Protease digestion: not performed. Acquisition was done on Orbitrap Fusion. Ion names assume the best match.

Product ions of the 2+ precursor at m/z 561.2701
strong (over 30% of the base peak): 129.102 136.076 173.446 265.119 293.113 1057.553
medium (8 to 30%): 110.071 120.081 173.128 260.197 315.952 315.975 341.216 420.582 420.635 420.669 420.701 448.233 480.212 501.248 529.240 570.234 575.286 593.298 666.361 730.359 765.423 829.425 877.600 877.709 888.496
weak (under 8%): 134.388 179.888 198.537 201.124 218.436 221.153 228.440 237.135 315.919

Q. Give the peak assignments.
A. 260.197 -> y2 +KI, 593.298 -> y5 +GM(ox)E, 730.359 -> y6 +H, 829.425 -> y7 +V, 293.113 -> b2 +YE, 529.240 -> b4 +VH, 575.286 -> y5-H2O, 666.361 -> y6-CH4SO, 765.423 -> y7-CH4SO, 265.119 -> a2, 501.248 -> a4, 110.071 -> imm H, 136.076 -> imm Y

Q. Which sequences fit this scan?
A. YEVHGM(ox)EKI
Assignment confidence: 99%

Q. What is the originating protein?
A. DGAT1/2-independent enzyme synthesizing storage lipids (TMEM68, Q96MH6), residues 110 to 118.

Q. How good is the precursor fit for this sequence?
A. Calculation gives m/z 561.2684, hence an error of +3.0 ppm.